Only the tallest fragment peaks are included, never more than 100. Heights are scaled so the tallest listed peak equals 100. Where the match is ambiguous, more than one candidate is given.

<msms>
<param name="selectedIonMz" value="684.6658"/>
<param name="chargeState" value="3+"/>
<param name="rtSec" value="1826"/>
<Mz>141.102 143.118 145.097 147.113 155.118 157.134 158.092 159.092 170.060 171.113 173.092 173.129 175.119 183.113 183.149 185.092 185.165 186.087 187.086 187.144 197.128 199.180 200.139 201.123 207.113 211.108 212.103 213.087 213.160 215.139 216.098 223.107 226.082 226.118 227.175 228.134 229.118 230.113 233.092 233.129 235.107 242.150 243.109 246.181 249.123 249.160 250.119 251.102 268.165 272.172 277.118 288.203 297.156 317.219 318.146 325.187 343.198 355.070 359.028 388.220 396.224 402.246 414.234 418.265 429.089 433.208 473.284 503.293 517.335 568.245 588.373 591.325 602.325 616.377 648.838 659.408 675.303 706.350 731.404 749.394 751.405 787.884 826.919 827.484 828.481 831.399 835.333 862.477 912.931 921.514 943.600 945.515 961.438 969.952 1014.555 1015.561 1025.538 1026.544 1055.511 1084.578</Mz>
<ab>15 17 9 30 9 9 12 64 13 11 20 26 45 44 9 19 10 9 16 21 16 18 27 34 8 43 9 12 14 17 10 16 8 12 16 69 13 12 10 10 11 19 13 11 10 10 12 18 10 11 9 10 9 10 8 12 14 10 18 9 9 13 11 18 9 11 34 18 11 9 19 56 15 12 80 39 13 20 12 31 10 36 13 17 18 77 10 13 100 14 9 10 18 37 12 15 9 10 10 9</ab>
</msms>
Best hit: LNYSYDDRYLFEANLR [firm]
Modified residues: none
Formula: C93H134N24O29
Calculated monoisotopic mass: 2050.9749 Da
Precursor mass error: +0.3 ppm
Matched intensity: 40%
Measured neutral mass: 2050.976 Da
Order not fixed by the main ion series: none
Peak labels: 158.092 = y1-NH3+, 175.119 = y1+, 200.139 = a2+, 211.108 = b2-NH3+, 228.134 = b2+, 288.203 = y2+, 402.246 = y3+, 473.284 = y4+, 591.325 = y9++, 602.325 = y5+, 648.838 = y10++, 706.350 = y11++, 749.394 = y6+, 787.884 = y12++, 831.399 = y13++, 862.477 = y7+, 912.931 = y14++, 961.438 = y15-NH3++, 969.952 = y15++, 1025.538 = y8+, 1026.544 = y8+ M+1

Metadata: Digestion protease: trypsin. Run on Q Exactive, fragmented with HCD.